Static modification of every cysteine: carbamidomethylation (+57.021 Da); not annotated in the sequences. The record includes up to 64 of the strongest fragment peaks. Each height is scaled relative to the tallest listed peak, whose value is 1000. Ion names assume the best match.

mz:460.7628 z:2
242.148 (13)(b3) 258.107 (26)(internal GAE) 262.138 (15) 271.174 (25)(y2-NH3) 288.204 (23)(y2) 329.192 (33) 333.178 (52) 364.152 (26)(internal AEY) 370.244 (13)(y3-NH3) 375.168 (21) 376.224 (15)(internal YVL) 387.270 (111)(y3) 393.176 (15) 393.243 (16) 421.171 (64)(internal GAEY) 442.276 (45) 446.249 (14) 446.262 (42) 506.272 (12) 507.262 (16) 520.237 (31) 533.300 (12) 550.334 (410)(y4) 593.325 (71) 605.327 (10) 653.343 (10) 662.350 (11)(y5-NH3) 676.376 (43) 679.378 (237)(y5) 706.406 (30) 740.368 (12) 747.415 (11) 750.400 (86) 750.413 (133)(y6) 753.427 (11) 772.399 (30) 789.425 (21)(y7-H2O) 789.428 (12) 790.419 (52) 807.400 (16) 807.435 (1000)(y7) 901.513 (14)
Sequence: IGAEYVLR - 0.99
Modified residues: none
Mass error: -1.8 ppm
Intensity explained: 74%
Bond coverage: 6 of 7
From protein: Ubiquinone biosynthesis O-methyltransferase (ubiG, B8H209)
Neutral mass: 919.511 Da

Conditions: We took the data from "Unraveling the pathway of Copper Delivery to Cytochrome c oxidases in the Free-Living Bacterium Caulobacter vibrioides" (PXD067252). Taxon: Caulobacter vibrioides NA1000. The sample: strain: NA1000; material: whole cells. The protease here was trypsin. The spectra were recorded on timsTOF Pro.